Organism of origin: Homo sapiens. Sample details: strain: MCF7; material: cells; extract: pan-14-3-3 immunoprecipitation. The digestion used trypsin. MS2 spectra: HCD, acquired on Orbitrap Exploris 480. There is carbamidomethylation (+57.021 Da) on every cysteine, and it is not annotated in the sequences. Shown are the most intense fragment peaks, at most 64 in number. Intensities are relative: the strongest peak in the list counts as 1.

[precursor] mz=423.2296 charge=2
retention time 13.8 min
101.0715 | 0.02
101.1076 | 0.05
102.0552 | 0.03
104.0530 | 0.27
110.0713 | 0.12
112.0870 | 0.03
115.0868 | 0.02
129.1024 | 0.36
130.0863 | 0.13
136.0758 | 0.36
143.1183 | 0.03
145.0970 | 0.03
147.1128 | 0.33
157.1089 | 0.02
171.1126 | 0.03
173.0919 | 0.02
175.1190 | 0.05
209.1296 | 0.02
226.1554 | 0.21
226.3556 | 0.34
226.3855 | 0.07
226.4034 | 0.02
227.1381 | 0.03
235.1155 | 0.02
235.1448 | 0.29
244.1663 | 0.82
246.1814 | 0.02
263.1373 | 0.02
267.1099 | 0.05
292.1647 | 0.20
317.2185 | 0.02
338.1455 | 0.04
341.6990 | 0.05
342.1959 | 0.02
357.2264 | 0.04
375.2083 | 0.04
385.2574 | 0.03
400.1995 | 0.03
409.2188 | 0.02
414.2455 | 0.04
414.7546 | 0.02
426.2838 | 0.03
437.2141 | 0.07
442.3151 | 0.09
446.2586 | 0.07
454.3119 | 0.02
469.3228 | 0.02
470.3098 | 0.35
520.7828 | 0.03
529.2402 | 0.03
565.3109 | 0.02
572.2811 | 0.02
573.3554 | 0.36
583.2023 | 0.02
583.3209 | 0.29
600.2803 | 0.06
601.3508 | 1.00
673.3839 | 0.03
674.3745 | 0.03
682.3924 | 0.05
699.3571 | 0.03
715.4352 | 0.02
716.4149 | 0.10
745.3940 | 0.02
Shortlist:
* YVHEAVK - confident
PTMs: none | Elemental formula: C39H60N10O11 | Theoretical neutral mass: 844.4443 Da | From protein: Plectin (PLEC, Q15149) | Organism: Homo sapiens | Observed mass: 844.445 Da | Specificity: one end was not made by the enzyme
What each peak is:
- 147.1128: y1
- 246.1814: y2
- 317.2185: y3
- 446.2586: y4
- 583.3209: y5
- 292.1647: y5++
- 682.3924: y6
- 341.6990: y6++
- 263.1373: b2
- 400.1995: b3
- 529.2402: b4
- 600.2803: b5
- 699.3571: b6
- 129.1024: y1-H2O
- 130.0863: y1-NH3
- 565.3109: y5-H2O
- 235.1448: a2
- 572.2811: a5
- 338.1455: internal-HEA
- 437.2141: internal-VHEA
- 101.1076: imm(K)
- 102.0552: imm(E)
- 110.0713: imm(H)
- 136.0758: imm(Y)